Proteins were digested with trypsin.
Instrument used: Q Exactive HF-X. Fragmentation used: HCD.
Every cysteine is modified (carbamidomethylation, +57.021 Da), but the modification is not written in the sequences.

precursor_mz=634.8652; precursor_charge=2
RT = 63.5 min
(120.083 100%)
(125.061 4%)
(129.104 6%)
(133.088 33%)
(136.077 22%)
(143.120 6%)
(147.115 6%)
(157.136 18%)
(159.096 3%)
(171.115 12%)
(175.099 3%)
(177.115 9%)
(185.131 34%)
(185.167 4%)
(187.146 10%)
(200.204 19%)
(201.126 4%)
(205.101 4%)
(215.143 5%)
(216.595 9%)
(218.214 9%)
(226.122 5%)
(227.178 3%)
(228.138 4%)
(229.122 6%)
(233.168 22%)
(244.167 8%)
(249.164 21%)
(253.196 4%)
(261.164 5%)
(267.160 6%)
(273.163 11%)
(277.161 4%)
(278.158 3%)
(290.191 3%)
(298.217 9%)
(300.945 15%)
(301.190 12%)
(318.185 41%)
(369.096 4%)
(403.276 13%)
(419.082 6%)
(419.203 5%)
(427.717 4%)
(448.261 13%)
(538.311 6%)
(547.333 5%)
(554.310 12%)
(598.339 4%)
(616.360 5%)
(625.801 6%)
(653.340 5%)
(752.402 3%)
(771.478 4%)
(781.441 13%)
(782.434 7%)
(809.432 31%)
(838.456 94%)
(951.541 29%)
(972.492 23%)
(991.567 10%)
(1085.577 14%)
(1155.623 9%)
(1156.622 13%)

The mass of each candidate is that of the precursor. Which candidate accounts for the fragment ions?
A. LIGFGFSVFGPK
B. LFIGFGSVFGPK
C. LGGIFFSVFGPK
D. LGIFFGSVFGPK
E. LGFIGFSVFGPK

E, LGFIGFSVFGPK.

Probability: 0.99
Identified fragments: imm F at 120.083 | y1-H2O at 129.104 | a2 at 143.120 | y1 at 147.115 | b2 at 171.115 | internal GF at 205.101 | internal FI-CO at 233.168 | y2 at 244.167 | internal FI at 261.164 | a3 at 290.191 | y3 at 301.190 | b3 at 318.185 | y4 at 448.261 | y5 at 547.333 | y6-H2O at 616.360 | y7 at 781.441 | y8 at 838.456 | y9 at 951.541 | y11 at 1155.623